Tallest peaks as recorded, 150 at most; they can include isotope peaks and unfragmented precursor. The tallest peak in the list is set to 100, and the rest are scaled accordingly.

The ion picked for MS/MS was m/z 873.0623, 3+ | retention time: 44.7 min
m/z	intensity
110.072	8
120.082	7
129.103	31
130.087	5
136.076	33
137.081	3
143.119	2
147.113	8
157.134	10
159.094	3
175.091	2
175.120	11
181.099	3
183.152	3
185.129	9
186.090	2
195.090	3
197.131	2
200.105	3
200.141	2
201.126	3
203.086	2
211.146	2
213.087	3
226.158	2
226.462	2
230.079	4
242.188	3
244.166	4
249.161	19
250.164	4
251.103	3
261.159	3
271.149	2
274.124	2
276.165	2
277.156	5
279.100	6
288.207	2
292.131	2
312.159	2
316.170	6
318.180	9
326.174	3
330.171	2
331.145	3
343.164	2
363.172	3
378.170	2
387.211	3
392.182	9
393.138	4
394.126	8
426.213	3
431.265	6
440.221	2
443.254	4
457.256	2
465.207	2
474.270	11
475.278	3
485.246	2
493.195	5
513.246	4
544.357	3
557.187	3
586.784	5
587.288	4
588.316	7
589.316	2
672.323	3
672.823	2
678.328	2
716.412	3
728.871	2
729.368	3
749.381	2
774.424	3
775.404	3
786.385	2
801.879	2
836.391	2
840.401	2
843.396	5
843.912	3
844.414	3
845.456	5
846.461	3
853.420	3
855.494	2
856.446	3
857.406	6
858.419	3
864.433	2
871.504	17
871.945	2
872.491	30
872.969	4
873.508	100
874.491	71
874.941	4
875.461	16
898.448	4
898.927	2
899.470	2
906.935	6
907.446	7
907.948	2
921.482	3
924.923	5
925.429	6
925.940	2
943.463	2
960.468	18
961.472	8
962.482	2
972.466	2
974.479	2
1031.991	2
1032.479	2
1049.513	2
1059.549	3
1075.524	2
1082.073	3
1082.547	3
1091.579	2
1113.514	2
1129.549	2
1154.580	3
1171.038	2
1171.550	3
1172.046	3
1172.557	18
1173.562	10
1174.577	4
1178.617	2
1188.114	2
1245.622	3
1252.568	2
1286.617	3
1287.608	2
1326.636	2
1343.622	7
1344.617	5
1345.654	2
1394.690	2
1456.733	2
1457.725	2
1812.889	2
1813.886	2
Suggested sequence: IYDYDVYNDLGNPDDEKNPTTR (0.99)
Modified residues: none
Elemental formula: C113H165N29O43
Calculated mass: 2616.1616 Da
Backbone bonds with an ion: 19 of 21
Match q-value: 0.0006
Measured neutral mass: 2616.165 Da
Assignments: immonium Y 136.076; immonium Y 13C 137.081; y1 175.120; a2 249.161; a2 13C 250.164; y2 276.165; b2 277.156; internal-NDL 343.164; internal-YDV 378.170; b3 392.182; internal-DYD 394.126; y4 474.270; y4 13C 475.278; internal-DYDV 493.195; internal-YDYD 557.187; y10²⁺ 586.784; y10²⁺ 13C 587.288; y5 588.316; y5 13C 589.316; y12²⁺ 672.323; y12²⁺ 13C 672.823; y6 716.412; y13²⁺ 728.871; y13²⁺ 13C 729.368; y14²⁺ 786.385; y15²⁺ 843.396; y7 845.456; y7 13C 846.461; y16²⁺ 924.923; y16²⁺ 13C 925.429; y8-NH3 943.463; y8 960.468; y8 13C 961.472; y8 13C2 962.482; y18²⁺ 1031.991; y9 1075.524; y19²⁺ 1113.514; y20²⁺ 1171.038; y10 1172.557; y10 13C 1173.562; y21²⁺ 1252.568; y11 1286.617; y12 1343.622; y12 13C 1344.617; y13 1456.733; y13 13C 1457.725

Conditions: The sample was digested using trypsin. Note that fragmentation was by HCD.